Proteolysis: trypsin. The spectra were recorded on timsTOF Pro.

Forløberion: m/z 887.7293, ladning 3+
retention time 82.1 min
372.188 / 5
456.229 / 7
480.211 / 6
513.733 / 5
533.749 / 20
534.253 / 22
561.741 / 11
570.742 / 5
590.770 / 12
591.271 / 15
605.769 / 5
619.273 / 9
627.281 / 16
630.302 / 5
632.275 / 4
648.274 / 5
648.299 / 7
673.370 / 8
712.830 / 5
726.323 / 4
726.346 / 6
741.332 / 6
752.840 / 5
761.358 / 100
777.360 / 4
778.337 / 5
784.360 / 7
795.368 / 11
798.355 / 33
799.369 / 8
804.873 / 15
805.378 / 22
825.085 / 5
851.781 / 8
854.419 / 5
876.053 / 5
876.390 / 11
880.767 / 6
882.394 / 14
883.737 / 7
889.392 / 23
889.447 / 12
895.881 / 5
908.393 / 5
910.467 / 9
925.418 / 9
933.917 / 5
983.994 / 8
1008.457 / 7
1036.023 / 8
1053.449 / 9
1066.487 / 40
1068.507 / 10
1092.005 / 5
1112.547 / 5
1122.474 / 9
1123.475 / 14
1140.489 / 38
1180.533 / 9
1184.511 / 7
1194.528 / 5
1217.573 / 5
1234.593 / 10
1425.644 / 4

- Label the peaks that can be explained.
  - 480.21: y4
- 627.28: y5 +F
- 726.35: y6 +V
- 854.42: y7 +Q
- 1066.49: y9 +PD
- 533.75: y9++
- 1180.53: y10 +N
- 590.77: y10++
- 712.83: y12++ +PF
- 761.36: y13++ +P
- 804.87: y14++ +S
- 933.92: y16++ +EE
- 372.19: b3 +QKD
- 648.30: b5 +EF
- 795.37: b6 +F
- 1053.45: b8 +EE
- 1140.49: b9 +S
- 570.74: b9++
- 619.27: b10++ +P
- 741.33: b12++ +PF
- 798.36: b13++ +N
- 752.84: y13-NH3++
- 777.36: b6-H2O
- 778.34: b6-NH3
- 1122.47: b9-H2O
- 561.74: b9-H2O++
- 895.88: b15-NH3++
- 534.25: y9++ isotope
- 591.27: y10++ isotope
- 805.38: y14++ isotope

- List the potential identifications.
  QKDEFFEESPPFNPDQVFSDMK
Probability: 99%
Could also be: none in contention

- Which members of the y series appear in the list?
  y4, y5, y6, y7, y9, y10, y12, y13, y14 and y16.

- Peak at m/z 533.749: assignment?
  Identity of m/z 533.749: y9++ - the last 9 residues (PDQVFSDMK), charge 2+.

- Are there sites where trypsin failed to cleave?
  Cleavage did not occur after K2; the total is 1.